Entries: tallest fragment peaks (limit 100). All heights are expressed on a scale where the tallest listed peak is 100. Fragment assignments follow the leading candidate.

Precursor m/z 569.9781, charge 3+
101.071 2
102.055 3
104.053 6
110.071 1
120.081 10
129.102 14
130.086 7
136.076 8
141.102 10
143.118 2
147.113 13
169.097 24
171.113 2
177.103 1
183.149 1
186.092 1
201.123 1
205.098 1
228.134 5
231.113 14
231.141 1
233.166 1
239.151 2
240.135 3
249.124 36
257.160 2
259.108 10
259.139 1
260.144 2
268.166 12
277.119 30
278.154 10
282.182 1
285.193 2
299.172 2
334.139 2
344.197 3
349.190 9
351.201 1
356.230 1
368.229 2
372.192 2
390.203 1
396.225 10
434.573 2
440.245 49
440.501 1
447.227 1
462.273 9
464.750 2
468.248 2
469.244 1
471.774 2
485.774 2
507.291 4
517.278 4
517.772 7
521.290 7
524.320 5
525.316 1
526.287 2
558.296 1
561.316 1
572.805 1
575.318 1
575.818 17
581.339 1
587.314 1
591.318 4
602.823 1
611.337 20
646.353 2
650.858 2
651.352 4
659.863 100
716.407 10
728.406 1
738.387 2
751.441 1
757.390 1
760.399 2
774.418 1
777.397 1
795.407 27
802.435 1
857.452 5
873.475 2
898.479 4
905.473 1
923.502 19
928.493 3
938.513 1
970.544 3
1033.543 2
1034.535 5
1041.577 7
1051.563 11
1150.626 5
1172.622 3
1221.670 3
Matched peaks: {"y1 +K": 147.113, "y2 +M": 278.154, "y3 +A": 349.190, "y4 +I": 462.273, "y5 +E": 591.318, "y6 +F": 738.387, "y7 +G": 795.407, "y8 +K": 923.502, "y9 +Q": 1051.563, "y9++": 526.287, "y10 +V": 1150.626, "y10++": 575.818, "y11 +A": 1221.670, "y11++": 611.337, "y12++ +P": 659.863, "y12+++": 440.245, "y13++ +I": 716.407, "b2 +EF": 277.119, "b3 +I": 390.203, "b5 +PA": 558.296, "b9": 970.544, "b9++": 485.774, "y1-H2O": 129.102, "y1-NH3": 130.086, "y2-H2O": 260.144, "y7-H2O": 777.397, "y9-H2O": 1033.543, "y9-NH3": 1034.535, "y9-H2O++": 517.278, "y9-NH3++": 517.772, "y11-NH3++": 602.823, "y12-H2O++": 650.858, "y12-NH3++": 651.352, "b2-H2O": 259.108, "b3-H2O": 372.192, "b4-H2O": 469.244, "a1": 102.055, "a2": 249.124, "int(PA-CO)": 141.102, "int(AV-CO)": 143.118, "int(PA)": 169.097, "int(AV)": 171.113, "int(GF-CO)": 177.103, "int(GF)": 205.098, "int(VQ)": 228.134, "int(QK)": 257.160, "int(PAV)": 268.166, "int(IPA)": 282.182, "int(AVQ)": 299.172, "int(GFE)": 334.139, "int(VQK)": 356.230, "int(PAVQ)": 396.225, "int(GFEI)": 447.227, "int(PAVQK)": 524.320, "int(PAVQKG)": 581.339, "immonium Q": 101.071, "immonium M": 104.053, "immonium F": 120.081}
ID: EFIPAVQKGFEIAMK
Confidence: 99%
Molecular formula: C80H126N18O21S | Theoretical neutral mass: 1706.9066 Da | Precursor error: +3.5 ppm | Share of listed intensity explained: 84% | Bonds covered: 13 of 14 | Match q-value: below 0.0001 | Species: Cellulophaga lytica | Neutral mass: 1706.912 Da

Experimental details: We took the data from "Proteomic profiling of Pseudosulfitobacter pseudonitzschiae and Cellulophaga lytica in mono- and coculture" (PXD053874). Species listed for the study: Cellulophaga lytica and Pseudosulfitobacter pseudonitzschiae. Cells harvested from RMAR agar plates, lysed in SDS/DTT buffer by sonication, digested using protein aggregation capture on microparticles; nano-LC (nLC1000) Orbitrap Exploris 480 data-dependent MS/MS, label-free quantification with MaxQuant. Conditions of this sample: material: cells from agar colonies; medium: RMAR agar (1.2% agar). The peptides result from digestion with trypsin. Fragmentation: HCD; instrument: Orbitrap Exploris 480.